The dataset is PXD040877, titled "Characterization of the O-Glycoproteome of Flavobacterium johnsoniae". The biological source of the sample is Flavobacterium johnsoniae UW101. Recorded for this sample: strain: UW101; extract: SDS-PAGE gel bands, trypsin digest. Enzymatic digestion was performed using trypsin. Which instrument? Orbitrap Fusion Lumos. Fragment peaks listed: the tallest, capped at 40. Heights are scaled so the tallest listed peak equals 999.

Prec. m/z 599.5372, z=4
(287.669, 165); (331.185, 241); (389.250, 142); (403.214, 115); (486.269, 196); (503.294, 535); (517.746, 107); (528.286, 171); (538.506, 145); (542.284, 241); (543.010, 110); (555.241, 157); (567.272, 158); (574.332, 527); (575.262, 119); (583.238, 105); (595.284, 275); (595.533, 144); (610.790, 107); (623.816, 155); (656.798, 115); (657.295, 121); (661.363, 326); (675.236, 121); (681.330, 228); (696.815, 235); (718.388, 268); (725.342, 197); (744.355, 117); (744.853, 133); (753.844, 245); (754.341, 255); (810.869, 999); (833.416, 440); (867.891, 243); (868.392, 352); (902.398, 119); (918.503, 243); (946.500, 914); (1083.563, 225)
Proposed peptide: LDYRN(deam)GLIHYDSGDNSANNKK
How sure: highly likely, 90%
Mods: deamidation on N5; Elemental formula: C101H155N31O37; Calculated monoisotopic mass: 2394.1200 Da; Mass error: -0.1 ppm; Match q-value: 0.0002; Protein's organism: Flavobacterium johnsoniae; Measured neutral mass: 2394.120 Da
Peak labels: 810.869 = b14++, 946.500 = b8, 503.294 = y4, 574.332 = y5, 833.416 = b7, 868.392 = b15++ iso1, 661.363 = y6, 595.284 = precursor-NH3++++, 867.891 = b15++, 918.503 = a8, 331.185 = y6++, 542.284 = b9++, 681.330 = b11++, 1083.563 = b9, 486.269 = y4-NH3, 287.669 = y5++, 623.816 = b10++, 595.533 = precursor-NH3++++ iso1, 389.250 = y3, 744.853 = b13-H2O++ iso1, 657.295 = y12++ iso1, 575.262 = y11++, 902.398 = b16-H2O++, 744.355 = b13-H2O++, 656.798 = y12++, 517.746 = y10++